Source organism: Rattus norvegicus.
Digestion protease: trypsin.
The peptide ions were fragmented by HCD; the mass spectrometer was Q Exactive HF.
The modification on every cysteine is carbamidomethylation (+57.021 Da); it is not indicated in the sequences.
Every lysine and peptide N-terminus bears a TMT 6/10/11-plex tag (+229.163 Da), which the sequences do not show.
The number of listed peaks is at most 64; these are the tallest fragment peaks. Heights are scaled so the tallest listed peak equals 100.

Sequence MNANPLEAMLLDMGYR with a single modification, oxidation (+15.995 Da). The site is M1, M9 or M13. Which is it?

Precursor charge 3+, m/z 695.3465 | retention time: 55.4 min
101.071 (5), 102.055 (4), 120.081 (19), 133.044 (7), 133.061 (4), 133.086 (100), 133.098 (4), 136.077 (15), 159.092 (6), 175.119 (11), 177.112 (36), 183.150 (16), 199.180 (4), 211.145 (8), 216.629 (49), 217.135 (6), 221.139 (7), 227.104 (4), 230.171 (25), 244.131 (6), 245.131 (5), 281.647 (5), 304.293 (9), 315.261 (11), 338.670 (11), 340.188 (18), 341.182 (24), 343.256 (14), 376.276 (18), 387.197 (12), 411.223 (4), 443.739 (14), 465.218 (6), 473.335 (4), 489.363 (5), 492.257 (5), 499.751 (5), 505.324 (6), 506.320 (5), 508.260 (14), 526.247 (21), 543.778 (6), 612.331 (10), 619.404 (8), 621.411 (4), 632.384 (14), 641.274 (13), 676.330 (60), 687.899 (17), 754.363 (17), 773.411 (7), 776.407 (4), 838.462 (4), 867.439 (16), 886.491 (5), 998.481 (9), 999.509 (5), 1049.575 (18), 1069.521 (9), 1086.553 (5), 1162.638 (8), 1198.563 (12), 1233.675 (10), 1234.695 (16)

Localization to M1 is in line with b4 at 676.330, y8 at 998.481 and y10 at 1198.563; localization to M9 is not. Looking at y4 at 526.247, b4 at 676.330 and y6 at 754.363, the match is with M1, not with M13. The modified site is M1, giving M[Oxidation]NANPLEAMLLDMGYR.

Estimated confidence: 99%
Peaks accounted for: [(175.12, "y1"), (526.25, "y4"), (641.27, "y5"), (754.36, "y6"), (867.44, "y7"), (998.48, "y8"), (499.75, "y8++"), (1069.52, "y9"), (1198.56, "y10"), (676.33, "b4"), (1086.55, "b8"), (612.33, "b4-CH4SO"), (340.19, "PLE internal"), (411.22, "PLEA internal"), (102.06, "immonium E"), (136.08, "immonium Y"), (230.17, "tag ion")]